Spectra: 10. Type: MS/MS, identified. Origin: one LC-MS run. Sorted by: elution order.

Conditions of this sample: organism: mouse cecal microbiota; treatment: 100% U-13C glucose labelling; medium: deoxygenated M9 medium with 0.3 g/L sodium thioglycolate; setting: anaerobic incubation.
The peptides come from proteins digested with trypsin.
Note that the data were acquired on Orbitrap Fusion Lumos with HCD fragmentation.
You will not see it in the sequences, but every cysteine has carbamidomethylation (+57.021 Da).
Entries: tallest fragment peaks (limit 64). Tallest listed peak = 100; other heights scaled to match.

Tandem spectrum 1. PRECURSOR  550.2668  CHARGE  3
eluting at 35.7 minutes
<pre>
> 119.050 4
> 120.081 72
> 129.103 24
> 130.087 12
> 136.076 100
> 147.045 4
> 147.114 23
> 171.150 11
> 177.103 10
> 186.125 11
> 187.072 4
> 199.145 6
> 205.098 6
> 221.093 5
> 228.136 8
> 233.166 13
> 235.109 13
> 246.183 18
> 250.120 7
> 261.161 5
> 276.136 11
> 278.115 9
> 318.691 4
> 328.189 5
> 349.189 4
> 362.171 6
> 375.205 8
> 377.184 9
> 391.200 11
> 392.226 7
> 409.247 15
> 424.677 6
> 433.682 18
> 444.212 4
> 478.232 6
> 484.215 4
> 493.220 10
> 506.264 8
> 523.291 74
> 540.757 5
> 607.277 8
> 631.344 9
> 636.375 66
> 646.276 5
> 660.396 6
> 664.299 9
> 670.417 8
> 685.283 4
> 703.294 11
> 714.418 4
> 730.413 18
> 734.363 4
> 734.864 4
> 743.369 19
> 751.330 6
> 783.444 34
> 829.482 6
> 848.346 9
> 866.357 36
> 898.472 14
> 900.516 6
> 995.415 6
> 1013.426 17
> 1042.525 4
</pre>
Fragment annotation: y1+ +K at 147.114 | y2+ +V at 246.183 | y3+ +Y at 409.247 | y4+ +N at 523.291 | y5+ +I at 636.375 | y5++ at 318.691 | y6+ +F at 783.444 | y6++ at 392.226 | y7+ +D at 898.472 | y9+ +GS at 1042.525 | y13++ at 743.369 | b2+ +YG at 221.093 | b3+ +K at 349.189 | b4+ +E at 478.232 | b5+ +E at 607.277 | b6+ +G at 664.299 | b7+ +S at 751.330 | b8+ +D at 866.357 | b8++ at 433.682 | b9+ +F at 1013.426 | y1-H2O+ at 129.103 | y1-NH3+ at 130.087 | y4-NH3+ at 506.264 | y13-H2O++ at 734.363 | b8-H2O+ at 848.346 | b8-H2O++ at 424.677 | b9-H2O+ at 995.415 | int(GK) at 186.125 | int(EG) at 187.072 | int(IN) at 228.136 | int(FI-CO) at 233.166 | int(NY-CO) at 250.120 | int(FI) at 261.161 | int(NY) at 278.115 | int(FIN) at 375.205 | int(NYV) at 377.184 | int(INY) at 391.200 | int(GKEE) at 444.212 | F immonium at 120.081 | Y immonium at 136.076 | y13-H2O++ M+1 at 734.864
Proposed peptide: YGKEEGSDFINYVK
Conf.: 99%
Share of listed intensity explained: 81%; Backbone bonds with an ion: 13 of 13

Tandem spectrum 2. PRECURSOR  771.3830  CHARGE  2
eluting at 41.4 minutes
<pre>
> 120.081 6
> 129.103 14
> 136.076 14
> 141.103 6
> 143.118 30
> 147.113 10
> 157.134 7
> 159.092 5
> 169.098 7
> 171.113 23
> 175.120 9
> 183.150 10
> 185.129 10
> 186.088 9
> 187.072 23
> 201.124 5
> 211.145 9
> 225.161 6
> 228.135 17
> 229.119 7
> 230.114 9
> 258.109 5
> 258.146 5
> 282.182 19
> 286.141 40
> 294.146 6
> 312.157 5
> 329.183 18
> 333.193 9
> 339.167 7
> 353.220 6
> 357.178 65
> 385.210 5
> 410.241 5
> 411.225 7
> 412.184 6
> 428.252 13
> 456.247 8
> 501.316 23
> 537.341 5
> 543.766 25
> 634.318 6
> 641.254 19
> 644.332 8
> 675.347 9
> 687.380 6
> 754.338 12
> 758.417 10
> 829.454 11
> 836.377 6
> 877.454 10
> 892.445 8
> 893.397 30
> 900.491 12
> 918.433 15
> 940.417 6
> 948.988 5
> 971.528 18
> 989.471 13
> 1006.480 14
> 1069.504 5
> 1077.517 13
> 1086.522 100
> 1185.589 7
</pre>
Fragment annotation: y1+ +K at 147.113 | y2+ +W at 333.193 | y5+ +NDI at 675.347 | y8+ +GAD at 918.433 | y9+ +A at 989.471 | y10+ +P at 1086.522 | y10++ at 543.766 | y11+ +V at 1185.589 | b2+ +AV at 171.113 | b3+ +G at 228.135 | b4+ +E at 357.178 | b5+ +V at 456.247 | y1-H2O+ at 129.103 | y10-NH3+ at 1069.504 | b4-H2O+ at 339.167 | a2+ at 143.118 | a4+ at 329.183 | a5+ at 428.252 | int(PA-CO) at 141.103 | int(PA) at 169.098 | int(GE) at 187.072 | int(EV-CO) at 201.124 | int(EV) at 229.119 | int(VGE) at 286.141 | int(VGEV) at 385.210 | int(PAGAD) at 412.184 | W immonium at 159.092
Proposed peptide: AVGEVPAGADNDIWK
Conf.: 99%
Share of listed intensity explained: 57%; Backbone bonds with an ion: 9 of 14

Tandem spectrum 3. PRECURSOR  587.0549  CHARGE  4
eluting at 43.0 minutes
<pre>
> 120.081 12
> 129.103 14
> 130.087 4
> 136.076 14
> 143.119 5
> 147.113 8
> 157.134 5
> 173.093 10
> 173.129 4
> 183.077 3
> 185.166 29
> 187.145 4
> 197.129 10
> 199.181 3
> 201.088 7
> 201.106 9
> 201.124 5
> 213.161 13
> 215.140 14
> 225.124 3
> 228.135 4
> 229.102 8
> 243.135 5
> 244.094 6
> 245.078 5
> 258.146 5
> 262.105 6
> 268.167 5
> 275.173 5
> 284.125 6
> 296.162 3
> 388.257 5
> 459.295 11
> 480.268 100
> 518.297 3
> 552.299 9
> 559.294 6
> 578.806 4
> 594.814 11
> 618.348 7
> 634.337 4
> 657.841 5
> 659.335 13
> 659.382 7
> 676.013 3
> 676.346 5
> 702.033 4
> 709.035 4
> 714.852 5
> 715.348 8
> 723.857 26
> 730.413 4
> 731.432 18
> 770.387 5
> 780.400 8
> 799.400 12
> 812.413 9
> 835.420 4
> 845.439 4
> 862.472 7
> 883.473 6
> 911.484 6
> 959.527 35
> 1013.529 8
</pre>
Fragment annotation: y1+ +K at 147.113 | y2+ +Q at 275.173 | y3+ +I at 388.257 | y4+ +A at 459.295 | y6+ +AE at 659.382 | y7+ +A at 730.413 | y8+ +D at 845.439 | y10+ +PA at 1013.529 | b2+ +EL at 243.135 | y1-H2O+ at 129.103 | y1-NH3+ at 130.087 | y2-NH3+ at 258.146 | b2-H2O+ at 225.124 | b12-H2O++ at 657.841 | b15-H2O++ at 799.400 | a2+ at 215.140 | F immonium at 120.081
Proposed peptide: ELDTKEGGFNKLPADAAEAIQK
Conf.: 90%
Share of listed intensity explained: 21%; Backbone bonds with an ion: 9 of 21

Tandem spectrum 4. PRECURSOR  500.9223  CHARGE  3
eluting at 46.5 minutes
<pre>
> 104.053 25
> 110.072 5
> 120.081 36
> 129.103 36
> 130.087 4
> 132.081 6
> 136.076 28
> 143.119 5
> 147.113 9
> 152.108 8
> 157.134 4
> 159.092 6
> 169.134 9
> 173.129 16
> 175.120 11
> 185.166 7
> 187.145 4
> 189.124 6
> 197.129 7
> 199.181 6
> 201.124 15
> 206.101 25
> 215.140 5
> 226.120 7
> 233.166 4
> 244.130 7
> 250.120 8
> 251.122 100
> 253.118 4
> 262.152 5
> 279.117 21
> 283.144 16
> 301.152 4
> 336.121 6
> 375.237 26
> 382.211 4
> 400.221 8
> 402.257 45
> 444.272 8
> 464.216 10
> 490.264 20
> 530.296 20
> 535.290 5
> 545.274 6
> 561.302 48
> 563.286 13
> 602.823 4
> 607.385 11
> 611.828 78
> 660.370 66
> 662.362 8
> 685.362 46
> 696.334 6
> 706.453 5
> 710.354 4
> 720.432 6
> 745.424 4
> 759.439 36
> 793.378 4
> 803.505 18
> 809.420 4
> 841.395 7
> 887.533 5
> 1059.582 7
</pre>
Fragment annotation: y1+ +R at 175.120 | y2+ +S at 262.152 | y3+ +L at 375.237 | y4+ +D at 490.264 | y5+ +A at 561.302 | y6+ +V at 660.370 | y7+ +V at 759.439 | y8+ +K at 887.533 | y8++ at 444.272 | y10+ +GD at 1059.582 | y10++ at 530.296 | y11++ +Y at 611.828 | y12++ +F at 685.362 | b2+ +MF at 279.117 | b7+ at 841.395 | y11-H2O++ at 602.823 | a2+ at 251.122 | int(LS-CO) at 173.129 | int(LS) at 201.124 | int(DK) at 244.130 | int(GDK) at 301.152 | int(YGD) at 336.121 | int(GDKV) at 400.221 | int(YGDK) at 464.216 | M immonium at 104.053 | F immonium at 120.081 | Y immonium at 136.076
Proposed peptide: MFYGDKVVADLSR
Conf.: 99%
Share of listed intensity explained: 67%; Backbone bonds with an ion: 11 of 12

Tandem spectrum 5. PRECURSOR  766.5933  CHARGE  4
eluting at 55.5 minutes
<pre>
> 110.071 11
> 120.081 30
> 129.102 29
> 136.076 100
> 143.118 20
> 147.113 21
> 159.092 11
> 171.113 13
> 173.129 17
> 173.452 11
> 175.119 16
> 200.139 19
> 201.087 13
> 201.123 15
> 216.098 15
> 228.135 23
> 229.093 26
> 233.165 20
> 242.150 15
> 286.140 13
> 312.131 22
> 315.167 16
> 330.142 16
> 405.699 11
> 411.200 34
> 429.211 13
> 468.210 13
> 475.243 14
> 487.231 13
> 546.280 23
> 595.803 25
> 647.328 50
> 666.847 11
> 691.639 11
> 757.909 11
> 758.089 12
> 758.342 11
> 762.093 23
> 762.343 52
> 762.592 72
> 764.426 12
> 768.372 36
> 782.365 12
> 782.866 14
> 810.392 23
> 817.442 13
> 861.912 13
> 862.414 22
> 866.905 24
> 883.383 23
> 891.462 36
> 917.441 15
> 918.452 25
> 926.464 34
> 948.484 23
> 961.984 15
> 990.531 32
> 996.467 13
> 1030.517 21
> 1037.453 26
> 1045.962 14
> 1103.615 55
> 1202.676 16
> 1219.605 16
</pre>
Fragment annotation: y1+ +R at 175.119 | y3+ +HY at 475.243 | y4+ +A at 546.280 | y5+ +T at 647.328 | y6+ +Y at 810.392 | y6++ at 405.699 | y7++ +Y at 487.231 | b2+ +QV at 228.135 | b17++ at 1045.962 | b17-NH3++ at 1037.453 | a2+ at 200.139 | precursor-H2O++++ at 762.093 | precursor-NH3++++ at 762.343 | H immonium at 110.071 | F immonium at 120.081 | Y immonium at 136.076 | W immonium at 159.092 | precursor-NH3++++ M+1 at 762.592
Proposed peptide: QVEDKFYDENLHGVDWDYYTAHYR
Conf.: 90%
Share of listed intensity explained: 37%; Backbone bonds with an ion: 7 of 23

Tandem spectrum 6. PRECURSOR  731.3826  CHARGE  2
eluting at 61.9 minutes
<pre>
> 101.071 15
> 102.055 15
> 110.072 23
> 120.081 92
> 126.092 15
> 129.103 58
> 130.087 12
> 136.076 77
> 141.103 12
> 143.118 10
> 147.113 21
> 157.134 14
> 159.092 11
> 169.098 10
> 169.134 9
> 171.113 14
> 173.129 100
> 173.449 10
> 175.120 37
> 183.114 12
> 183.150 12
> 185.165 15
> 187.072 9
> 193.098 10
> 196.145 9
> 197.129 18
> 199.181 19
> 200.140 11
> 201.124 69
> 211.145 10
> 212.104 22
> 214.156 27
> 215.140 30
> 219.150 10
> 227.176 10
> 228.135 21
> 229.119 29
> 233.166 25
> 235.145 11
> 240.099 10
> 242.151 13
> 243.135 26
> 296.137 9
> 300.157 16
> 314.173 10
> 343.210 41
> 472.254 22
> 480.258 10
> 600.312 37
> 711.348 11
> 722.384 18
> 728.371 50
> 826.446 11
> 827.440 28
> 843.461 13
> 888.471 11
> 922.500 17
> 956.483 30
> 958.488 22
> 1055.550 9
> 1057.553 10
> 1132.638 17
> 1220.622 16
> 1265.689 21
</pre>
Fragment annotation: y1+ +R at 175.120 | y7+ at 843.461 | y9+ +VD at 1057.553 | y10+ +Y at 1220.622 | b2+ +QI at 242.151 | b8+ at 958.488 | a1+ at 101.071 | a2+ at 214.156 | precursor-H2O++ at 722.384 | E immonium at 102.055 | Y immonium at 136.076
Proposed peptide: QIYVDLPELTDR
Conf.: 90%
Share of listed intensity explained: 19%; Backbone bonds with an ion: 5 of 11

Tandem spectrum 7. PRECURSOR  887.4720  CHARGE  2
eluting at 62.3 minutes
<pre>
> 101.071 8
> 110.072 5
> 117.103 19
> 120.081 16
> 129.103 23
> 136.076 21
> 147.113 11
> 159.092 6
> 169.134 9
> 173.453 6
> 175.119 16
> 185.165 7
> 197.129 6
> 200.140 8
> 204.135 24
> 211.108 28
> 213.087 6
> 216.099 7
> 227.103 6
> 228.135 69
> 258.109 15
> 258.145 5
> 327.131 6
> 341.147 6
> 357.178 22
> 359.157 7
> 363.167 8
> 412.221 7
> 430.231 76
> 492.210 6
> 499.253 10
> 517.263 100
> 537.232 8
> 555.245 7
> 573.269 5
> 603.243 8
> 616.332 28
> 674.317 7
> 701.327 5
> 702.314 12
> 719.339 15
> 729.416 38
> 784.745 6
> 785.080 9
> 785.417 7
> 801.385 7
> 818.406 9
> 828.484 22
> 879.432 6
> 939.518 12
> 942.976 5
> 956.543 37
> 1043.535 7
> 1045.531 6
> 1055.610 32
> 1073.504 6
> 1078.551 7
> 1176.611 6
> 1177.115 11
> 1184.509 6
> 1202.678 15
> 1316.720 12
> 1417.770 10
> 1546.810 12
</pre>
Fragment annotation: y1+ +K at 147.113 | y2+ +G at 204.135 | y4+ +PE at 430.231 | y5+ +S at 517.263 | y6+ +V at 616.332 | y7+ +L at 729.416 | y8+ +V at 828.484 | y9+ +Q at 956.543 | y10+ +V at 1055.610 | y11+ +F at 1202.678 | y12+ +N at 1316.720 | y13+ +T at 1417.770 | y14+ +E at 1546.810 | b2+ +VQ at 228.135 | b3+ +E at 357.178 | b6+ +TNF at 719.339 | b7+ +V at 818.406 | b9+ +QV at 1045.531 | y1-H2O+ at 129.103 | y4-H2O+ at 412.221 | y5-H2O+ at 499.253 | y9-NH3+ at 939.518 | b2-NH3+ at 211.108 | b5-NH3+ at 555.245 | b6-H2O+ at 701.327 | b6-NH3+ at 702.314 | b7-NH3+ at 801.385 | a2+ at 200.140 | int(TN) at 216.099 | int(PE) at 227.103 | int(QE) at 258.109 | int(QET-H2O) at 341.147 | int(QET) at 359.157 | int(TNF) at 363.167 | int(ETNF) at 492.210 | Q immonium at 101.071 | F immonium at 120.081
Proposed peptide: VQETNFVQVLVSPEGK
Conf.: 99%
Share of listed intensity explained: 77%; Backbone bonds with an ion: 13 of 15

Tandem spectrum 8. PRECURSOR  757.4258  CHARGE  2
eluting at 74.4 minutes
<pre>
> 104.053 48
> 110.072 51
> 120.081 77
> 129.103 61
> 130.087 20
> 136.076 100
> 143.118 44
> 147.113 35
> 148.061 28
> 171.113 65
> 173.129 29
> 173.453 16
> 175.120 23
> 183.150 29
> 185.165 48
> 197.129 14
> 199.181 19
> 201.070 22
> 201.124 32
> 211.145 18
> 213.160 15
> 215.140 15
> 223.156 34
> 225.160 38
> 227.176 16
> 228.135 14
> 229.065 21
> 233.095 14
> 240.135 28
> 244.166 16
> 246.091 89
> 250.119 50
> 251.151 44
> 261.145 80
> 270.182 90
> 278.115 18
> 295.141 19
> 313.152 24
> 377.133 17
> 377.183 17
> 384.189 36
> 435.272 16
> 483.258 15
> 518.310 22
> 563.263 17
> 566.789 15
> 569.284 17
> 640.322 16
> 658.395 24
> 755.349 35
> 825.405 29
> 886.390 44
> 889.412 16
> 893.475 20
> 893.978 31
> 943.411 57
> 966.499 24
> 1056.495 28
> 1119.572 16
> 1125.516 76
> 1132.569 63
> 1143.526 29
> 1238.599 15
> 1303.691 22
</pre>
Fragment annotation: y1+ +K at 147.113 | y8+ at 966.499 | b2+ +HL at 251.151 | b4+ +AL at 435.272 | y1-H2O+ at 129.103 | y1-NH3+ at 130.087 | a2+ at 223.156 | M immonium at 104.053 | H immonium at 110.072 | Y immonium at 136.076
Proposed peptide: HLALLPYVTDLMK
Conf.: 90%
Share of listed intensity explained: 20%; Backbone bonds with an ion: 4 of 12

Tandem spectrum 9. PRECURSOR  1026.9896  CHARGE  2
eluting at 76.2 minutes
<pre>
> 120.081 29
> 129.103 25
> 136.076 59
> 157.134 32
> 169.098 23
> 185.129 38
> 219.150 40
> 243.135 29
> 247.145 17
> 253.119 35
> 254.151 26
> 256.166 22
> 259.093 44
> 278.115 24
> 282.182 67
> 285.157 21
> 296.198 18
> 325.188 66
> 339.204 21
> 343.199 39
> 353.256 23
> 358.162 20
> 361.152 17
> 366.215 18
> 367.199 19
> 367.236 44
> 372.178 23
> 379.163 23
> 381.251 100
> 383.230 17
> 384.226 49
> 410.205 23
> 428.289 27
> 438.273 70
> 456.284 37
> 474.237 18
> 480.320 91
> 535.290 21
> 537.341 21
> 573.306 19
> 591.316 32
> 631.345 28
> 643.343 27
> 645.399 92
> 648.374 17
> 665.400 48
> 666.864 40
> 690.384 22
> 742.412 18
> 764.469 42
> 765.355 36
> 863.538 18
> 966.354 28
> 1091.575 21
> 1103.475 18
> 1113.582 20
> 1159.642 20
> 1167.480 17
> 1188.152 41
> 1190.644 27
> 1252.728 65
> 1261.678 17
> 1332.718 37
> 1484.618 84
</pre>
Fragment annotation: y9+ at 1167.480 | y12+ +PGY at 1484.618 | b2+ +LA at 185.129 | b3+ +A at 256.166 | b4+ +S at 343.199 | b5+ +I at 456.284 | y1-H2O+ at 129.103 | b4-H2O+ at 325.188 | b5-H2O+ at 438.273 | a2+ at 157.134 | a5+ at 428.289 | int(GYTG) at 379.163 | int(ILPG) at 381.251 | Y immonium at 136.076
Proposed peptide: LAASILPGYTGEDMDWWK
Conf.: 90%
Share of listed intensity explained: 29%; Backbone bonds with an ion: 6 of 17

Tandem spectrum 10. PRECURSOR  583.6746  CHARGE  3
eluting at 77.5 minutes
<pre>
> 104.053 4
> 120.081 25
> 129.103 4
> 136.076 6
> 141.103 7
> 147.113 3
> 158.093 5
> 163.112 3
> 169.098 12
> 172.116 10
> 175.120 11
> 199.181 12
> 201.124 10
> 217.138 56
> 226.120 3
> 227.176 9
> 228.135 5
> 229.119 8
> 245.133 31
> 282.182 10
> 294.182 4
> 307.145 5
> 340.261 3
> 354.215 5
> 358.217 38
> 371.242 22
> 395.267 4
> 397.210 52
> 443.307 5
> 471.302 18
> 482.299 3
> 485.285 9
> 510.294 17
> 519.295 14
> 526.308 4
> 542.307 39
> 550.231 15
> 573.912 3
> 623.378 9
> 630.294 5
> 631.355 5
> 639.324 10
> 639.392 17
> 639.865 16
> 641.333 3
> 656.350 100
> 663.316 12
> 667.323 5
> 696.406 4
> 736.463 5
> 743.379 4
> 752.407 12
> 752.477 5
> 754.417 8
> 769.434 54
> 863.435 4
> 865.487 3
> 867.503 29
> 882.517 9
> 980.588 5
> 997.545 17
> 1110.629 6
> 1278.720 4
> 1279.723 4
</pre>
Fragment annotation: y1+ +R at 175.120 | y3+ +PV at 371.242 | y4+ +N at 485.285 | y5+ +G at 542.307 | y6+ +N at 656.350 | y7+ +L at 769.434 | y8+ +I at 882.517 | y9+ +D at 997.545 | y10+ +I at 1110.629 | y12+ +PA at 1278.720 | y12++ at 639.865 | y13++ +L at 696.406 | b2+ +MI at 245.133 | b3+ +I at 358.217 | b4+ +L at 471.302 | b6+ +PA at 639.392 | b7+ +I at 752.477 | b8+ +D at 867.503 | b9+ +I at 980.588 | y1-NH3+ at 158.093 | y3-NH3+ at 354.215 | y6-NH3+ at 639.324 | y7-NH3+ at 752.407 | y8-NH3+ at 865.487 | y12-NH3++ at 631.355 | a2+ at 217.138 | a4+ at 443.307 | int(PA-CO) at 141.103 | int(PA) at 169.098 | int(II-CO) at 199.181 | int(ID-CO) at 201.124 | int(II) at 227.176 | int(LN) at 228.135 | int(ID) at 229.119 | int(LPA) at 282.182 | int(IIL) at 340.261 | int(ILPA) at 395.267 | int(PAID) at 397.210 | int(PAIDI) at 510.294 | int(PAIDIL) at 623.378 | M immonium at 104.053 | y12+ M+1 at 1279.723
Proposed peptide: MIILPAIDILNGNPVR
Conf.: 99%
Share of listed intensity explained: 83%; Backbone bonds with an ion: 12 of 15